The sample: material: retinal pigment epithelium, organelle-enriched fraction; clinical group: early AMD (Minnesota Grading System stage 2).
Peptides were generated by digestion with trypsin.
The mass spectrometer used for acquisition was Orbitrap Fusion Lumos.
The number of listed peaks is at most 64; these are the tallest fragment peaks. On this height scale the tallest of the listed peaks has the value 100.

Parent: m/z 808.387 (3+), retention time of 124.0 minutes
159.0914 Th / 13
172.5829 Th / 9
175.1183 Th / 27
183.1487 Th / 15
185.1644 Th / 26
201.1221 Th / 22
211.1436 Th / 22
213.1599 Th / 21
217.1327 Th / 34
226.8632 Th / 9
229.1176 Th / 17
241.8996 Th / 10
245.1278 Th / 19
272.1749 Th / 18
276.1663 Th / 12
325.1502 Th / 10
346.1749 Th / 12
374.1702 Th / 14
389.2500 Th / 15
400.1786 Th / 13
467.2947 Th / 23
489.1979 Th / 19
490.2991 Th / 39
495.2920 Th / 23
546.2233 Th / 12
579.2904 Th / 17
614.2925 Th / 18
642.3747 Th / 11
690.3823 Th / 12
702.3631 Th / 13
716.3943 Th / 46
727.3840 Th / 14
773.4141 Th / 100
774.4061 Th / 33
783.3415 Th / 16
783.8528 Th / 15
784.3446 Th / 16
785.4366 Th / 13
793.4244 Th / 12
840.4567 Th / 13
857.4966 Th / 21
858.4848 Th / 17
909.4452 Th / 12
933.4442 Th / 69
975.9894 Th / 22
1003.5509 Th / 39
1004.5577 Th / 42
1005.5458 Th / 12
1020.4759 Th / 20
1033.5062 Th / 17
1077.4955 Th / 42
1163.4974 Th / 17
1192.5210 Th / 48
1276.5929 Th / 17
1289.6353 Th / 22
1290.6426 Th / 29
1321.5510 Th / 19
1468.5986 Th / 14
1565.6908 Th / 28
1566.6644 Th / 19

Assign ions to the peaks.
m/z 175.12: y1 +R
m/z 276.17: y2 +T
m/z 389.25: y3 +L
m/z 490.30: y4 +T
m/z 716.39: y6 +PE
m/z 773.41: y7 +G
m/z 933.44: y8 +C(+57.02)
m/z 1020.48: y9 +S
m/z 1077.50: y10 +G
m/z 1192.52: y11 +D
m/z 1321.55: y12 +E
m/z 1565.69: y14 +PF
m/z 783.34: y14²⁺
m/z 201.12: b2 +LS
m/z 346.17: b3-H2O
m/z 727.38: b8-H2O
m/z 840.46: b9-H2O
m/z 183.15: internal PL-CO
m/z 211.14: internal PL
m/z 217.13: internal PF-CO
m/z 245.13: internal PF
m/z 374.17: internal PFE
m/z 489.20: internal PFED
m/z 495.29: internal PLGGGL

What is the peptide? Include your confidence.
LSYPLGGGLPFEDGSC(+57.02)GPETLTR (99%)

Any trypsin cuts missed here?
Missed cleavages: none.